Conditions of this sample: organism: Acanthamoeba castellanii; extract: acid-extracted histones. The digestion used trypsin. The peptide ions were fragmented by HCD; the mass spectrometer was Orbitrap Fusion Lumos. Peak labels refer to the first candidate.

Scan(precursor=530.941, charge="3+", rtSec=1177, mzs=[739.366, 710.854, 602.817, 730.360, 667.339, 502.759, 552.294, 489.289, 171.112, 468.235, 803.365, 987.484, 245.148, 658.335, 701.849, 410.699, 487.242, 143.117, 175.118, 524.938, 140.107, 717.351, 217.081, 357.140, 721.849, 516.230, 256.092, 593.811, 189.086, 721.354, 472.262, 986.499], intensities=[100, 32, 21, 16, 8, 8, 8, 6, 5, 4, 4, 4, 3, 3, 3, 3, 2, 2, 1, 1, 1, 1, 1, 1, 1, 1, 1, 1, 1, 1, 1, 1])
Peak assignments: 175.118: y1 +R | 489.289: y4 +GRT | 245.148: y4 2+ | 410.699: y7 2+ +SED | 502.759: y8 2+ +K[+56.0262] | 552.294: y9 2+ +V | 602.817: y10 2+ +T | 667.339: y11 2+ +E | 710.854: y12 2+ +S | 739.366: y13 2+ +G | 171.112: b2 +IG | 472.262: y4-NH3 | 803.365: y7-NH3 | 986.499: y8-H2O | 593.811: y10-H2O 2+ | 701.849: y12-H2O 2+ | 730.360: y13-H2O 2+ | 143.117: a2 | 524.938: p-H2O 3+ | 189.086: internal SE-CO | 217.081: internal SE | 516.230: internal K[+56.0262]SED
Ranked matches:
  IGSETVK[+56.0262]SEDGRTR	90%
Mods: propionylation on K7; Formula: C64H111N21O26; Share of listed intensity explained: 92%; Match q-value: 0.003; From protein: DNA/RNA-binding protein Alba (albA2, A0A060HN46); Stretches of unproven order: S8-D10, G11-T13